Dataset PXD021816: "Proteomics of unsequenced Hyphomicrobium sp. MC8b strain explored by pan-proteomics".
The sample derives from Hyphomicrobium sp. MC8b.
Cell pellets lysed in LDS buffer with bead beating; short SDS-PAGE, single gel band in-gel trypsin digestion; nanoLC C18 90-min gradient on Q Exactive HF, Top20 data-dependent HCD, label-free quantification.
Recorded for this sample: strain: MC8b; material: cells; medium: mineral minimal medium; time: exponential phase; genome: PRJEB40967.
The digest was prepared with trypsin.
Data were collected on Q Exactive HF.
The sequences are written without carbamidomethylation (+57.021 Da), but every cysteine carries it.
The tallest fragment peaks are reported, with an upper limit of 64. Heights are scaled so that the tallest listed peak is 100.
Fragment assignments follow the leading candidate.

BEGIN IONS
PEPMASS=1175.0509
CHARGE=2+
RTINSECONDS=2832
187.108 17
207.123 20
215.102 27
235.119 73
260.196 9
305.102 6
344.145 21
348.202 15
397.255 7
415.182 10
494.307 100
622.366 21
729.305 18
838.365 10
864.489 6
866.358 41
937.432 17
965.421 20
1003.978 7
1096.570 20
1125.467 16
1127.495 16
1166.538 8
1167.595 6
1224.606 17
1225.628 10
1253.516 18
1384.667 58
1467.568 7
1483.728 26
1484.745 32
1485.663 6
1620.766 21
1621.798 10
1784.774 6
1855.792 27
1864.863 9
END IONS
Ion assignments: 260.196 y(2)+, 397.255 y(3)+, 494.307 y(4)+, 622.366 y(6)+, 864.489 y(8)+, 1096.570 y(10)+, 1384.667 y(13)+, 1483.728 y(14)+, 344.145 b(3)+, 415.182 b(4)+, 729.305 b(7)+, 866.358 b(8)+, 965.421 b(9)+, 1125.467 b(10)+, 1253.516 b(12)+, 1784.774 b(17)+, 1855.792 b(18)+, 838.365 a(8)+, 937.432 a(9)+, 1166.538 precursor-NH3++, 207.123 int(PH-CO), 235.119 int(PH), 348.202 int(PHL)
Proposed sequence: DIDAANEHVCGAMTLEGAPHLK - 0.99
Chemical formula: C98H157N29O34S2 | Calculated mass: 2348.0889 Da | Precursor error: -0.7 ppm | Explained intensity: 75% | Backbone bonds with an ion: 13 of 21 | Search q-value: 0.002 | Protein: Vitamin B12-dependent ribonucleotide reductase (SAMN04488557_1937, A0A1I7NFM8)